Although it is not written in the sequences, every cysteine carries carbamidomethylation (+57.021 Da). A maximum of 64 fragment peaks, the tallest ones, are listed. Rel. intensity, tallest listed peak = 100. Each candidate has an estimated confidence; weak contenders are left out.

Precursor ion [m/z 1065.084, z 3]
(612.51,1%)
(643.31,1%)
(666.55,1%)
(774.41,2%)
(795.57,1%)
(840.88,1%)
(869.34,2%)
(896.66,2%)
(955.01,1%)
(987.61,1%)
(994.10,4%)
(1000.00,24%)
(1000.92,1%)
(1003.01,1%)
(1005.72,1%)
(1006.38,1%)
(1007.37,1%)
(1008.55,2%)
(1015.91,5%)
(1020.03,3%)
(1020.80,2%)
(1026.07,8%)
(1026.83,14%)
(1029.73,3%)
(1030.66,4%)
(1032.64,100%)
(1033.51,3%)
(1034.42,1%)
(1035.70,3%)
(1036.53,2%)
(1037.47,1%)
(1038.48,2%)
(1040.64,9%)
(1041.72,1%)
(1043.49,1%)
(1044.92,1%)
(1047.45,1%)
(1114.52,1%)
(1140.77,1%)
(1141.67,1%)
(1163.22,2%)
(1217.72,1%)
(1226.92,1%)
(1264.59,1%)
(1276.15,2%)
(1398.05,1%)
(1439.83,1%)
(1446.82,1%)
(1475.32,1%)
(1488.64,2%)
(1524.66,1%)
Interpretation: GLMAGGRPEGQYS(ph)EDEDT(ph)DTEEYREAK
Match probability: 0.40
Could also be: GLMAGGRPEGQYS(ph)EDEDTDT(ph)EEYREAK (0.35)
Matched peaks for the first candidate:
- 1032.64: p-H3PO4(3+)
- 1035.70: b19-H3PO4(2+)

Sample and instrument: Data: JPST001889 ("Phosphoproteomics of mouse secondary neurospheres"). The material is from Mus musculus. The study asks whether chitinase-like protein 3 (CHIL3), secreted by endothelial colony-forming cells, acts as a niche factor for neural stem cells. Mouse secondary neurospheres were cultured with recombinant CHIL3 or with control medium plus FGF-2 and EGF for 3 or 7 days, and their phosphoproteomes were compared by label-free nanoLC-MS/MS. Conditions of this sample: material: secondary neurospheres (neural stem cells). The proteins were cleaved with trypsin. Acquired on LTQ Orbitrap. Fragment masses are of low resolution, good to about 0.5 m/z.